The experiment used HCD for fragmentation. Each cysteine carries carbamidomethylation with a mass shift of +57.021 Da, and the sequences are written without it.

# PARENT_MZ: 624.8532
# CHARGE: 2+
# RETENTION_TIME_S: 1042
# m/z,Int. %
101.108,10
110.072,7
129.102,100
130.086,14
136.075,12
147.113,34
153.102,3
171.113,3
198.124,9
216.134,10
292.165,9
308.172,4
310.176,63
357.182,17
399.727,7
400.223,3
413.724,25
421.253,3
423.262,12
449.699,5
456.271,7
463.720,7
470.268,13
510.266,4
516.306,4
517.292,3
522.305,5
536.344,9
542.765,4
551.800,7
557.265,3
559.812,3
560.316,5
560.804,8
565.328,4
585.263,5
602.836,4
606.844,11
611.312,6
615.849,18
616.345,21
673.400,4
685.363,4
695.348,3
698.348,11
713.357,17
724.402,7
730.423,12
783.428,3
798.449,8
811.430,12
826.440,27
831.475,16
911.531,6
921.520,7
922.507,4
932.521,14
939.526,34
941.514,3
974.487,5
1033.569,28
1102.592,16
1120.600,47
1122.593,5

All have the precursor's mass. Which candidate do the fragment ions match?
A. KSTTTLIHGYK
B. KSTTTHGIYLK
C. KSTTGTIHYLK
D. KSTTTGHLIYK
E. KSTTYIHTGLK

Candidate D, KSTTTGHLIYK. How many b and y ions match? 14 for A, 17 for B, 15 for C, 21 for D and 10 for E.

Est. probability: 99%
Peaks accounted for:
  101.108 a1
  110.072 Imm-H
  129.102 y1-18
  130.086 y1-17
  136.075 Imm-Y
  147.113 y1
  198.124 b2-18
  216.134 b2
  292.165 y2-18
  308.172 int. GHL
  310.176 y2
  357.182 b7^2+
  400.223 b4-18
  413.724 b8^2+
  421.253 int. GHLI
  423.262 y3
  470.268 b9^2+
  517.292 y9^2+
  536.344 y4
  551.800 b10^2+
  560.804 y10^2+
  615.849 precursor-18^2+
  616.345 precursor-18^2+ isotope
  673.400 y5
  685.363 a7
  695.348 b7-18
  713.357 b7
  730.423 y6
  798.449 a8
  826.440 b8
  831.475 y7
  911.531 a9
  921.520 b9-18
  922.507 b9-17
  932.521 y8
  939.526 b9
  1033.569 y9
  1102.592 b10
  1120.600 y10